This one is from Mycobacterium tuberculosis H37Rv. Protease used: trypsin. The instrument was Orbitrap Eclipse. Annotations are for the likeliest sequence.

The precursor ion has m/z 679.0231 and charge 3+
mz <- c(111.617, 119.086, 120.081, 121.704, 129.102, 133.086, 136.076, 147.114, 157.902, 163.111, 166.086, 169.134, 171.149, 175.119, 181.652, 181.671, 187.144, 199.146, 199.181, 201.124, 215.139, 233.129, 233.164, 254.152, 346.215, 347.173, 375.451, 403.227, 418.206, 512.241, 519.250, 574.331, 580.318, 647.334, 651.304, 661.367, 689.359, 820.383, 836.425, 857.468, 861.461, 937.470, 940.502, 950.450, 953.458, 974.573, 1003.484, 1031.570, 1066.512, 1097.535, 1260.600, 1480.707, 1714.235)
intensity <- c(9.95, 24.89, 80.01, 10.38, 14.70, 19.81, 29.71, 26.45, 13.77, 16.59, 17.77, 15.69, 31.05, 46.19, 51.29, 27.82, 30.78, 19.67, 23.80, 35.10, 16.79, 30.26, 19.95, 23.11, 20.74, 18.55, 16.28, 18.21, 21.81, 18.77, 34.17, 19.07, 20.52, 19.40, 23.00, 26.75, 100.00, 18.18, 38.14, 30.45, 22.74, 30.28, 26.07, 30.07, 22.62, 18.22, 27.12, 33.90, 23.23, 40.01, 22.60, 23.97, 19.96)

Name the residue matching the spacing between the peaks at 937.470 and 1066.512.
Between the peaks lies a gap of 129.042, matching glutamate (E), for which the residue mass is 129.043.

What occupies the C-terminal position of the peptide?
R, arginine.

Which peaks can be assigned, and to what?
immonium F (120.081); a2 (171.149); y1 (175.119); b2 (199.146); b3 (346.215); y3 (347.173); y4 (418.206); y5 (519.250); y7 (689.359); y8 (836.425); y9 (937.470); y10 (1066.512)

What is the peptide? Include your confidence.
VVFINPADIETFGLTAGDR
ID confidence: very strong

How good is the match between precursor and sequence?
Against the calculated m/z of 679.0213, the error is +2.6 ppm.

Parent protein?
Uncharacterized oxidoreductase Rv2900c (Rv2900c, P9WJP9), residues 691 to 709.

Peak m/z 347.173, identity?
m/z 347.173: y3, the last 3 residues (GDR), charge 1+.

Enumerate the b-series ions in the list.
b2 and b3.